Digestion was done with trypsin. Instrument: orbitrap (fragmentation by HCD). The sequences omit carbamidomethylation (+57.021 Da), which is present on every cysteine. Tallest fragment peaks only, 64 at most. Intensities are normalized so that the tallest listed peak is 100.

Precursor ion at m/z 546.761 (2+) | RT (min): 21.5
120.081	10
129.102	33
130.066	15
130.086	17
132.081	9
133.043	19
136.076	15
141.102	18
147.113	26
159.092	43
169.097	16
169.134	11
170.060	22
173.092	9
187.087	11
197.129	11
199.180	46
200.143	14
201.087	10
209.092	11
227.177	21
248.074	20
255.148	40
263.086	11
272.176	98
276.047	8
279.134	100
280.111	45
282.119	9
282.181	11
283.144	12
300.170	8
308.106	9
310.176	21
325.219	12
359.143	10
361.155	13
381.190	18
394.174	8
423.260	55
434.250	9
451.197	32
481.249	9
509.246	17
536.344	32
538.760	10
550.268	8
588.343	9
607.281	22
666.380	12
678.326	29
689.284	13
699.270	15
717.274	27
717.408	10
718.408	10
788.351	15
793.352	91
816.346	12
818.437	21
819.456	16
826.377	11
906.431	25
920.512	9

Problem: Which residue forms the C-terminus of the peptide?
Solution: Lysine, K.

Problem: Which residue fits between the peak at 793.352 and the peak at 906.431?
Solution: A gap of 113.079 fits leucine or isoleucine (L/I), residue mass 113.084.

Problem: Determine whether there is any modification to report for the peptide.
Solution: No, nothing to report.

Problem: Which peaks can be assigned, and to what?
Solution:
147.113 → y1 +K
394.174 → y3 +CS
451.197 → y4 +G
550.268 → y5 +V
607.281 → y6 +G
678.326 → y7 +A
793.352 → y8 +D
906.431 → y9 +I
300.170 → b2 +WI
129.102 → y1-H2O
130.086 → y1-NH3
272.176 → a2
133.043 → immonium C(cam)
159.092 → immonium W

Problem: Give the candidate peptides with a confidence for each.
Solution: WIDAGVGCSK - 99%